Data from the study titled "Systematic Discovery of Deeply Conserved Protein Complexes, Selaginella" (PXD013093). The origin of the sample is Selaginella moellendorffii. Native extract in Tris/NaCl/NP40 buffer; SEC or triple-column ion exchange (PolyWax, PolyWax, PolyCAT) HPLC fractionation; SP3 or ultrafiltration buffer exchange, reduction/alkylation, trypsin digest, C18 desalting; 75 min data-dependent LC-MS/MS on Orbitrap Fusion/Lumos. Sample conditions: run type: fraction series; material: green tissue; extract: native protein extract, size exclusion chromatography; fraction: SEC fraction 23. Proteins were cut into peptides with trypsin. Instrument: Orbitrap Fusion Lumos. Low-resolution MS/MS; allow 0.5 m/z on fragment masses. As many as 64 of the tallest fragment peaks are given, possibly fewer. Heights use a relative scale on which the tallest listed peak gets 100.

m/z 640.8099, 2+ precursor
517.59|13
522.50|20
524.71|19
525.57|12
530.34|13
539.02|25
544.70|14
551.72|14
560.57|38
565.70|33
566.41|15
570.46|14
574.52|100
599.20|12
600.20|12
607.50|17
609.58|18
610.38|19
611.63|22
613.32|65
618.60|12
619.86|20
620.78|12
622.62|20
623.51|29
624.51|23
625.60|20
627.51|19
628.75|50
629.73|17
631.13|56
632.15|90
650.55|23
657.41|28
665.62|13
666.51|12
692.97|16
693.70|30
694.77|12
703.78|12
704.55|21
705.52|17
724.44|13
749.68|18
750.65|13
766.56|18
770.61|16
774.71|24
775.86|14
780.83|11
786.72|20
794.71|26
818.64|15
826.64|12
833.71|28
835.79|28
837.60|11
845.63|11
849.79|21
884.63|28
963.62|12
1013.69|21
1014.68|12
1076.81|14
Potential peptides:
  GPLENLSDHLAD (confidence 99%)
Modifications: none
Formula: C54H85N15O21
Calculated mass: 1279.6044 Da
Error: +0.6 ppm
Intensity explained: 25%
Backbone bonds with an ion: 9 of 11
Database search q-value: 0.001
Precursor neutral mass: 1279.605 Da
Specificity: one end was not made by the enzyme
Residues whose order the peaks leave open: G1-L3
Matched peaks: b11 2+ 574.52, parent-H2O 2+ 632.15, y8 884.63, y6 657.41, y9 1013.69, b6-NH3 607.50, y7 770.61, y5 570.46, b10 1076.81, b9 963.62, y9 13C 1014.68, b8 826.64